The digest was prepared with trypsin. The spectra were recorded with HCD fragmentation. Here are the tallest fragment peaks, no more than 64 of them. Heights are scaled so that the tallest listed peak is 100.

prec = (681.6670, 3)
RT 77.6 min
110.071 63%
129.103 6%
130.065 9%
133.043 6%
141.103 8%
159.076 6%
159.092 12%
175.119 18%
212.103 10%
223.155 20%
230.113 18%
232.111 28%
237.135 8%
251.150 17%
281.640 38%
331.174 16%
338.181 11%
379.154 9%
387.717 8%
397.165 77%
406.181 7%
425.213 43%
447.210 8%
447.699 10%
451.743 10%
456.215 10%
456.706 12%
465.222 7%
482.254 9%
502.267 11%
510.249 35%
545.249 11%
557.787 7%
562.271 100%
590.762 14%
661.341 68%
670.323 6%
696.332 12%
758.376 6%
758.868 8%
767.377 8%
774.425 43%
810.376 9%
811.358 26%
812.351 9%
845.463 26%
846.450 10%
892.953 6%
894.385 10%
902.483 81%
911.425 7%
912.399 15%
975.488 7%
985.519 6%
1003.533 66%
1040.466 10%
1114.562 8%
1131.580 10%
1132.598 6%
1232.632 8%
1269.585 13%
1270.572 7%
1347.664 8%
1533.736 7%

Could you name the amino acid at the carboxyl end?
R = arginine.

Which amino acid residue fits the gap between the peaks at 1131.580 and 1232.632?
The two peaks differ by 101.052; this matches threonine (T), residue mass 101.048.

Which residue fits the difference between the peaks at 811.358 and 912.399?
The gap is 101.041, which matches threonine (T), residue mass 101.048.

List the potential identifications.
C[Carbamidomethyl]VHIWN[Deamidated]TQTGALVHSYR
Estimated probability: 0.99

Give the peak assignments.
110.071 [H immonium]; 133.043 [a1+]; 159.076 [int TG]; 159.092 [W immonium]; 175.119 [y1+]; 212.103 [int TQ-H2O]; 223.155 [int HI-CO]; 230.113 [int TQ]; 232.111 [a2+]; 237.135 [int VH]; 251.150 [int HI]; 281.640 [y4++]; 331.174 [y5++]; 338.181 [y2+]; 379.154 [b3-H2O+]; 387.717 [y6++]; 397.165 [b3+]; 406.181 [b6++]; 425.213 [y3+]; 447.699 [b7-H2O++]; 451.743 [y8++]; 456.706 [b7++]; 482.254 [a4+]; 502.267 [y9++]; 510.249 [b4+]; 545.249 [y4-NH3+]; 557.787 [y10-NH3++]; 562.271 [y4+]; 590.762 [b10-H2O++]; 661.341 [y5+]; 696.332 [b5+]; 758.376 [y13-H2O++]; 758.868 [y13-NH3++]; 767.377 [y13++]; 774.425 [y6+]; 811.358 [b6+]; 845.463 [y7+]; 894.385 [b7-H2O+]; 902.483 [y8+]; 912.399 [b7+]; 985.519 [y9-H2O+]; 1003.533 [y9+]; 1040.466 [b8+]; 1114.562 [y10-NH3+]; 1131.580 [y10+]; 1232.632 [y11+]; 1347.664 [y12+]; 1533.736 [y13+]

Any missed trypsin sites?
Count: 0.

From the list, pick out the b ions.
b3, b4, b5, b6, b7 and b8.

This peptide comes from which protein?
F-box-like/WD repeat-containing protein TBL1XR1 (Tbl1xr1, Q8BHJ5), residues 465 to 481.

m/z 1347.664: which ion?
The m/z 1347.664 peak is y12+, meaning the last 12 residues (NTQTGALVHSYR), charge 1+.